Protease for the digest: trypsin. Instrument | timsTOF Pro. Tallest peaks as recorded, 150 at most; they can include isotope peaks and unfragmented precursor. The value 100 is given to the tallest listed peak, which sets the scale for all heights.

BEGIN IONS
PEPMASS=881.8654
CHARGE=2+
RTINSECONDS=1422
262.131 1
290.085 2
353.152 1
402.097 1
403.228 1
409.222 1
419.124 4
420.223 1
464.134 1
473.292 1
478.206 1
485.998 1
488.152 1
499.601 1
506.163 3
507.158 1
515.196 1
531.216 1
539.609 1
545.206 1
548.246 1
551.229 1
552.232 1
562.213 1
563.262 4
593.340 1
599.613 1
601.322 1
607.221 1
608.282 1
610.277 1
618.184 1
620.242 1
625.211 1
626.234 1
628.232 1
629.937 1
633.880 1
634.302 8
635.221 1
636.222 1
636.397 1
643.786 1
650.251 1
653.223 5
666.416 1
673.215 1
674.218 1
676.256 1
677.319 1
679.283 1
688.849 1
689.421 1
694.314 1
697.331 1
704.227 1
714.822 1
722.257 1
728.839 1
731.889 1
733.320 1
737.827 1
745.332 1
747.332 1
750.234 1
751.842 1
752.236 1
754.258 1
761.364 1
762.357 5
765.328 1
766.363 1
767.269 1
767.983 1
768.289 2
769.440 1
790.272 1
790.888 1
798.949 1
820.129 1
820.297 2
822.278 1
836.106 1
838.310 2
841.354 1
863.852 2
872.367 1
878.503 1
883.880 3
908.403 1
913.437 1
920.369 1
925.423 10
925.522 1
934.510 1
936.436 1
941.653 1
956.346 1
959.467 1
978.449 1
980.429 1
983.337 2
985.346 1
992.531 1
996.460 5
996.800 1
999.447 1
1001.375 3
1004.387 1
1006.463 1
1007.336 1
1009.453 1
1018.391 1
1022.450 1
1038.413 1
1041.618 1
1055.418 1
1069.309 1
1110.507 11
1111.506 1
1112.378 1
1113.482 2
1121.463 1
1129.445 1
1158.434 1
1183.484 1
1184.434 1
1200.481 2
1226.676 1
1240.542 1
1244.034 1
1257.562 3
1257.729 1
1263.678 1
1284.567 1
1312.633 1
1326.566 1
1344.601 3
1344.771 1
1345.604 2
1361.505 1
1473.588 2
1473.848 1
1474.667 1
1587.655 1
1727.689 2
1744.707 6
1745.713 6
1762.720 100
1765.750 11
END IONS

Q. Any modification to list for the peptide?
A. Yes. On the peptide: carbamidomethylation on C1, deamidation on Q3 and carbamidomethylation on C11.

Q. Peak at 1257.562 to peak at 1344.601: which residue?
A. The separation is 87.039, consistent with serine (S) at residue mass 87.032.

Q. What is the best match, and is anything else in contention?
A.
1. C(cam)EQ(deam)SFNAYQAC(cam)LDR, confident, 99%

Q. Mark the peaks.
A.
m/z 290.085: b2
m/z 402.097: b3-NH3
m/z 403.228: y3
m/z 419.124: b3
m/z 488.152: b4-H2O
m/z 506.163: b4
m/z 563.262: y4
m/z 634.302: y5
m/z 635.221: b5-H2O
m/z 636.222: b5-H2O isotope
m/z 653.223: b5
m/z 745.332: y6-NH3
m/z 750.234: b6-NH3
m/z 762.357: y6
m/z 767.269: b6
m/z 820.297: b7-H2O
m/z 838.310: b7
m/z 908.403: y7-NH3
m/z 925.423: y7
m/z 978.449: y8-H2O
m/z 996.460: y8
m/z 1001.375: b8
m/z 1110.507: y9
m/z 1111.506: y9 isotope
m/z 1129.445: b9
m/z 1200.481: b10
m/z 1240.542: y10-NH3
m/z 1257.562: y10
m/z 1344.601: y11
m/z 1345.604: y11 isotope
m/z 1473.588: b12
m/z 1762.720: p

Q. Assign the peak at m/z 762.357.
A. The signal at m/z 762.357 is annotated y6: the last 6 residues (QACLDR), charge 1+.

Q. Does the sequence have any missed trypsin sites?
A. The peptide contains none.